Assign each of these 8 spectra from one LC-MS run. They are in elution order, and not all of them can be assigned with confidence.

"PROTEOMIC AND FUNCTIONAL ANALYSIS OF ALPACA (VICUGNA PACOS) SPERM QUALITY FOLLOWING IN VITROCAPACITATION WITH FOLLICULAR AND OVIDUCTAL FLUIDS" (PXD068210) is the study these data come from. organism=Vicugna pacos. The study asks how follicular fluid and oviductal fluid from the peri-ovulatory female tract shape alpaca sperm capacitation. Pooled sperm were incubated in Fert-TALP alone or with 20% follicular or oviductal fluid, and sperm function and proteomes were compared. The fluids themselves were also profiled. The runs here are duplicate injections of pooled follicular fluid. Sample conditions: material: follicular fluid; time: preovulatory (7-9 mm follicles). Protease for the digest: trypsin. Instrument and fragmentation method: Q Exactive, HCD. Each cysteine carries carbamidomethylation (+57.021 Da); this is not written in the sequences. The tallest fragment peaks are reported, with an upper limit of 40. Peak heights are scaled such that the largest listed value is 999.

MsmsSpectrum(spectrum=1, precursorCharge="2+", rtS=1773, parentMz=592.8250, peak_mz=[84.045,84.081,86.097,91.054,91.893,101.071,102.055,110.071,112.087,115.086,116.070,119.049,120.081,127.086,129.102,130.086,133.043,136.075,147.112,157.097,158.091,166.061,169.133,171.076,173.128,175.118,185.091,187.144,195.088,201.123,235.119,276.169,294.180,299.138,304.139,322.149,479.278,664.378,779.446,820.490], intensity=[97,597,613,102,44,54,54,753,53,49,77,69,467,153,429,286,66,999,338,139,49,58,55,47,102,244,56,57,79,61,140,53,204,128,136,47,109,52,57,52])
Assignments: 84.081 imm. K-17 | 86.097 imm. L/I | 110.071 imm. H | 120.081 imm. F | 129.102 y1-18 | 130.086 y1-17 | 147.112 y1 | 157.097 a2 | 185.091 b2 | 195.088 int HG | 235.119 int PH | 276.169 y2-18 | 294.180 y2 | 304.139 b3-18 | 322.149 b3
Rank 1: SPHGK(carb)DLLFK (prob. 30%)

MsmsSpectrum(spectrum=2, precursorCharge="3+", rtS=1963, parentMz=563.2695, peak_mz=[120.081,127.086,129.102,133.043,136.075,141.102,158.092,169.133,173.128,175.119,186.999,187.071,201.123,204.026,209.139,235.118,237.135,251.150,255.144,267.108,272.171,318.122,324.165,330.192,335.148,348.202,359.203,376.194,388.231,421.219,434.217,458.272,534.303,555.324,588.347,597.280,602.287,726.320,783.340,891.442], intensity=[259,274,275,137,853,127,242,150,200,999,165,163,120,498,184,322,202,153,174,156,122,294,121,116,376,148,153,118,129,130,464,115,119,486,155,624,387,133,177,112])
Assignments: 133.043 imm. C(cam) | 136.075 imm. Y | 158.092 y1-17 | 175.119 y1 | 187.071 int AD | 209.139 int HV-28 | 235.118 int PH | 237.135 int HV | 318.122 y2-17 | 324.165 int HVS | 330.192 b3-18 | 335.148 y2 | 348.202 b3 | 421.219 int PHVS | 434.217 y3 | 534.303 b5 | 597.280 y4 | 726.320 y5 | 783.340 y6
Rank 1: LPHVSPADSGEYVCR isolated at M+1 (prob. 99%)

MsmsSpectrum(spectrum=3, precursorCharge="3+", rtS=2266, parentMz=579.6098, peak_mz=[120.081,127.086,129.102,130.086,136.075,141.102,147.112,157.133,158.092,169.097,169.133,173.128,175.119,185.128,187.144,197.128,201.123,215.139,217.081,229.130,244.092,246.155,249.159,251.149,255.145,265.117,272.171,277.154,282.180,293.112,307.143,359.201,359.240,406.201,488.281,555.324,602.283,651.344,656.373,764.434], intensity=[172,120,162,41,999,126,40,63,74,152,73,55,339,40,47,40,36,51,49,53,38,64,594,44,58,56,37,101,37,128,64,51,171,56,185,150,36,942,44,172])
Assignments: 120.081 imm. F | 129.102 y1-18 | 130.086 y1-17 | 141.102 a2 | 147.112 y1 | 169.097 b2 | 282.180 b3 | 307.143 y2
Rank 1: PAITDQFAEDKDVCK (prob. 50%)

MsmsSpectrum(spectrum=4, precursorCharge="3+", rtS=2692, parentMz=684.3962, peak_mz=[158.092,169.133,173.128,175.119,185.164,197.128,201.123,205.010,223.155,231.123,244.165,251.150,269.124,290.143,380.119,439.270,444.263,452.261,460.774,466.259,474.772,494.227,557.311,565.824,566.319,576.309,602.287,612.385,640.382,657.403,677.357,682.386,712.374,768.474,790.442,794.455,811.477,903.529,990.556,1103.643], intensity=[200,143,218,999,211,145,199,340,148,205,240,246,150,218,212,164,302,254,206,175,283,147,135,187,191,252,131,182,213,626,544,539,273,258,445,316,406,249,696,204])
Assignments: 158.092 y1-17 | 173.128 int LS-28 | 175.119 y1 | 201.123 int LS | 223.155 int HL-28 | 251.150 int HL | 269.124 b2-17 | 452.261 y8^2+ | 466.259 b7-17^2+ | 474.772 b7^2+ | 565.824 b9-18^2+ | 566.319 b9-17^2+ | 576.309 y5 | 612.385 a5 | 640.382 b5 | 677.357 y6 | 790.442 y7 | 794.455 b6-17 | 811.477 b6 | 903.529 y8 | 990.556 y9 | 1103.643 y10
Rank 1: ERLQLK(carb)HLSLLTTVSNR (prob. 90%)

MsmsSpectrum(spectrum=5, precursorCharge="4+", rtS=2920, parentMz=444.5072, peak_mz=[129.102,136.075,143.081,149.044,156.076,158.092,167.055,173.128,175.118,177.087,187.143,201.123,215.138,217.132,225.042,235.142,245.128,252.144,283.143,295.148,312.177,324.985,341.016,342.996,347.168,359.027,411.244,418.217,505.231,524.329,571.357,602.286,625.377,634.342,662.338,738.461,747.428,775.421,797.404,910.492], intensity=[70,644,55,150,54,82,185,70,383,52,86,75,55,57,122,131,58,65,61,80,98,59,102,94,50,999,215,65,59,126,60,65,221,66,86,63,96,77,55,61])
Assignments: 136.075 imm. Y | 158.092 y1-17 | 175.118 y1 | 187.143 int LT-28 | 215.138 int LT | 235.142 a2 | 245.128 b2-18 | 295.148 y2-17 | 312.177 y2 | 411.244 y3 | 418.217 int FNR | 524.329 y4 | 625.377 y5 | 662.338 b5-18 | 738.461 y6
Rank 1: VYFNRPFLLTIVHR (prob. 90%)

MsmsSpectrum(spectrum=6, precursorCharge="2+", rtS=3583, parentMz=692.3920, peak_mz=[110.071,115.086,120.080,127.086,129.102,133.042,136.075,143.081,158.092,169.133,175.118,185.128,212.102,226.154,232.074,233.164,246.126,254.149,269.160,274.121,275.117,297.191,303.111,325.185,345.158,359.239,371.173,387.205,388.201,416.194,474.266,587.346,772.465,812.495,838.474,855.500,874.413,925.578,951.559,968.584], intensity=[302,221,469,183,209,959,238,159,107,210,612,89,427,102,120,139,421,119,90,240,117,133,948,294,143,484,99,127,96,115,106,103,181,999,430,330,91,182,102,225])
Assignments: 115.086 a2 | 133.042 imm. C(cam) | 143.081 b2 | 158.092 y1-17 | 175.118 y1 | 275.117 a3 | 303.111 b3 | 345.158 int ACL | 359.239 y3 | 387.205 int CLL | 388.201 a4 | 416.194 b4 | 474.266 y4 | 587.346 y5 | 838.474 y7-17 | 855.500 y7 | 951.559 y8-17 | 968.584 y8
Rank 1: AACLLPK(carb)IDALR (prob. 85%)

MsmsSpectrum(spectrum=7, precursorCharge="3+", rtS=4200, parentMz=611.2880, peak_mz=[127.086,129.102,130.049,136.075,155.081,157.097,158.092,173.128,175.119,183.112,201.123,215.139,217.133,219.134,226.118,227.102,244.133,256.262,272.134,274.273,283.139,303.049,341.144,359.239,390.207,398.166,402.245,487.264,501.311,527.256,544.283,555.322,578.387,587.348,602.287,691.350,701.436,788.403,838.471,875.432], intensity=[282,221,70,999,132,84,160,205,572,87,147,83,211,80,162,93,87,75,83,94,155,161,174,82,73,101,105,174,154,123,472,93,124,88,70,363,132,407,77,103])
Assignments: 127.086 a2 | 136.075 imm. Y | 155.081 b2 | 158.092 y1-17 | 175.119 y1 | 226.118 int PQ | 244.133 y4^2+ | 283.139 b3 | 341.144 int PQD | 390.207 y3 | 398.166 b4 | 487.264 y4 | 527.256 y5-17 | 544.283 y5 | 691.350 y6 | 788.403 y7 | 875.432 y8
Rank 1: GPQDTFFYSPFGPSQR isolated at M+1 (prob. 99%)

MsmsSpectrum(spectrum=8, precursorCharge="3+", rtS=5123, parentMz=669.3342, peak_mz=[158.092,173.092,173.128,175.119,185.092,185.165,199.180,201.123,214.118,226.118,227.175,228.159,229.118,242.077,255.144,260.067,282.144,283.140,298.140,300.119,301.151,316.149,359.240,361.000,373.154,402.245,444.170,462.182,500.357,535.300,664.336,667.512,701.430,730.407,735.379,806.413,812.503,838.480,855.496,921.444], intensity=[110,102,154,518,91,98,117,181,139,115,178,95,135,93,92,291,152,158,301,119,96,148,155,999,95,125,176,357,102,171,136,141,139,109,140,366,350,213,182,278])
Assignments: 158.092 y1-17 | 175.119 y1 | 283.140 int QAT-18 | 298.140 b3-18 | 301.151 int QAT | 316.149 b3 | 535.300 y4 | 664.336 y5 | 735.379 y6 | 806.413 y7 | 921.444 y8
Rank 1: DSLVQATAANLDAAQ(deam)NFVR isolated at M+1 (prob. 40%); DSLVQ(deam)ATAANLDAAQ(deam)NFVR (prob. 25%); DSLVQATAAN(deam)LDAAQ(deam)NFVR (prob. 20%)